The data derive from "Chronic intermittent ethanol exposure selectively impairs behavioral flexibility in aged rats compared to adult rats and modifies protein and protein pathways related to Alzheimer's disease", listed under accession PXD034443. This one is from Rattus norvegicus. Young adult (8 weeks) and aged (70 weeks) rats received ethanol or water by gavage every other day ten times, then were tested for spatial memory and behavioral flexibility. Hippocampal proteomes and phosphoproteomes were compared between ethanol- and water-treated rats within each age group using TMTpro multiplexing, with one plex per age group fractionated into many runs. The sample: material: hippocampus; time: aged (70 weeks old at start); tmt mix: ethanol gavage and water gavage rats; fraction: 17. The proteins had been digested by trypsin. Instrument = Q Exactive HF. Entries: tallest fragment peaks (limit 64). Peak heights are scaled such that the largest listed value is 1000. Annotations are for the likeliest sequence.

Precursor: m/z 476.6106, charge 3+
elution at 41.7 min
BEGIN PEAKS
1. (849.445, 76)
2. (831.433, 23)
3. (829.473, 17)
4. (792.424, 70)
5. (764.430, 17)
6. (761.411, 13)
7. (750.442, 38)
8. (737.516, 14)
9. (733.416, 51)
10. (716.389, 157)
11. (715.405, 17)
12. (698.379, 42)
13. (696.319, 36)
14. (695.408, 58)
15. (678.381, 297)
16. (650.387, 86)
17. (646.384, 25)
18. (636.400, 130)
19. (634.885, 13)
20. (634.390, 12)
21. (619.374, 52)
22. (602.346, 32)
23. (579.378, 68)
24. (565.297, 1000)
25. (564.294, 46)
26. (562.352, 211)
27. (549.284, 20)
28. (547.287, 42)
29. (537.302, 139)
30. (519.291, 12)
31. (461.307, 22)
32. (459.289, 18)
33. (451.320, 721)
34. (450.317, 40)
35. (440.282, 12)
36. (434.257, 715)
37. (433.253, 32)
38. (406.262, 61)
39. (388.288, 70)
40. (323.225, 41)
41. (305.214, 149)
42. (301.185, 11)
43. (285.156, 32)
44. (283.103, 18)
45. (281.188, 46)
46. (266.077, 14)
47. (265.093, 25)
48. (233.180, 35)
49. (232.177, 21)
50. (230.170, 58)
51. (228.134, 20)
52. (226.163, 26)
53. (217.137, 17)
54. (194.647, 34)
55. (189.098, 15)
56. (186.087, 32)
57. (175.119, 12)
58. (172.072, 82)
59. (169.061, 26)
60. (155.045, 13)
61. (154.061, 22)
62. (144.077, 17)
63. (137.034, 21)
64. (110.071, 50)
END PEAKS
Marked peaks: internal-NG-CO at 144.077; internal-NG at 172.072; internal-GQ at 186.087; y1++ at 226.163; internal-LN at 228.134; internal-LNG at 285.156; cleaved tag at 305.214; a1 at 406.262; b1 at 434.257; y1 at 451.320; a2 at 537.302; b2-H2O at 547.287; y2-NH3 at 562.352; b2 at 565.297; y2 at 579.378; y3-NH3 at 619.374; y3 at 636.400; a3 at 650.387; b3 at 678.381; y4-NH3 at 733.416; y4 at 750.442; a4 at 764.430; b4 at 792.424; b5-H2O at 831.433; b5 at 849.445
Match: [TMTpro]-EMLNGQK[TMTpro] (0.99)
Modifications: a TMTpro tag on the N-terminus and a TMTpro tag on K7; Monoisotopic mass: 1426.8099 Da; Mass error: +0.0 ppm; Intensity explained: 78%; Bond coverage: 6 of 6; Protein: Glycerol-3-phosphate dehydrogenase [NAD(+)], cytoplasmic (Gpd1, O35077); Organism: Rattus norvegicus